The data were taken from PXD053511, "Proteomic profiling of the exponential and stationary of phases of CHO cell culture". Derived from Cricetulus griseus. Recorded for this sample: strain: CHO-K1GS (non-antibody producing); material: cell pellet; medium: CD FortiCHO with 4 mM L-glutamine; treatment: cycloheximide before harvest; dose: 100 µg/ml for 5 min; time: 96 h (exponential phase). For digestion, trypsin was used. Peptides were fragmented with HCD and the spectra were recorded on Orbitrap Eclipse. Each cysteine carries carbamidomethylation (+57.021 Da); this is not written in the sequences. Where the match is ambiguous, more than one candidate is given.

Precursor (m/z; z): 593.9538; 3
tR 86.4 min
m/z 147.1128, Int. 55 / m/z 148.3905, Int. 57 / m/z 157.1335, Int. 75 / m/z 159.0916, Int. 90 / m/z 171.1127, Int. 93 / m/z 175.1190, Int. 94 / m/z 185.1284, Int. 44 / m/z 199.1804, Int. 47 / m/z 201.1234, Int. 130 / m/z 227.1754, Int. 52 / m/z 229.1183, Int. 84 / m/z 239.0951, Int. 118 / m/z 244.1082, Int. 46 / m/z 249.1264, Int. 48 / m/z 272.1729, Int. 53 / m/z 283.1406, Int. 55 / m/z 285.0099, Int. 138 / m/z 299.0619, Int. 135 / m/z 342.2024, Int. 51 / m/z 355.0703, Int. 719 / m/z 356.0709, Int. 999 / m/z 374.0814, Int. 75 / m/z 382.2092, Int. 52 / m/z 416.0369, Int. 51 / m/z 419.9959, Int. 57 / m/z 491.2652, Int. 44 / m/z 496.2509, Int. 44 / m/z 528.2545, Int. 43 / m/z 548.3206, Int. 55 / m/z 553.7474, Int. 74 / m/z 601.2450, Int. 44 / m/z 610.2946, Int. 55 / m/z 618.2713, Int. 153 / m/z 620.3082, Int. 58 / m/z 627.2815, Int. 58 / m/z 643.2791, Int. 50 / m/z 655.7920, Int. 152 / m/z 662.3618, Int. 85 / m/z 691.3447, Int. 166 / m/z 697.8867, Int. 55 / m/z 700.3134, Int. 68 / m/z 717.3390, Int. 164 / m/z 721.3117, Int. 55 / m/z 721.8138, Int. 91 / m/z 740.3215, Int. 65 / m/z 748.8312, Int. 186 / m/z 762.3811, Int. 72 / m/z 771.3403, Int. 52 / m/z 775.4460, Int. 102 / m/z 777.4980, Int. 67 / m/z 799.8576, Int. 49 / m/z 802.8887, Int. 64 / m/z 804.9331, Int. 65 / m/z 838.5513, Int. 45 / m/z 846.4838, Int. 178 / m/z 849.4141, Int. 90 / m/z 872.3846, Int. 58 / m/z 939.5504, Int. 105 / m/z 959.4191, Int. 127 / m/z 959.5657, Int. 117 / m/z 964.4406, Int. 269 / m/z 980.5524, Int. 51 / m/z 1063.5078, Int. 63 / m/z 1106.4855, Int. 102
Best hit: LGIWGFFSTQDEHSR (0.99)
Chemical formula: C81H114N22O24
Calculated monoisotopic mass: 1778.8376 Da
Precursor error: +1.1 ppm
Share of listed intensity explained: 20%
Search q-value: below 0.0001
Interpreted peaks: 175.12: y1, 528.25: y4, 643.28: y5, 771.34: y6, 872.38: y7, 959.42: y8, 1106.49: y9, 553.75: y9++, 627.28: y10++, 655.79: y11++, 748.83: y12++, 171.11: b2, 618.27: y10-H2O++, 740.32: y12-NH3++, 159.09: imm W
Further peaks fit a co-eluting peptide: DIIALNPLYR (2+), giving 229.12: b2, 342.20: b3, 548.32: y4, 662.36: y5, 775.45: y6, 846.48: y7, 959.57: y8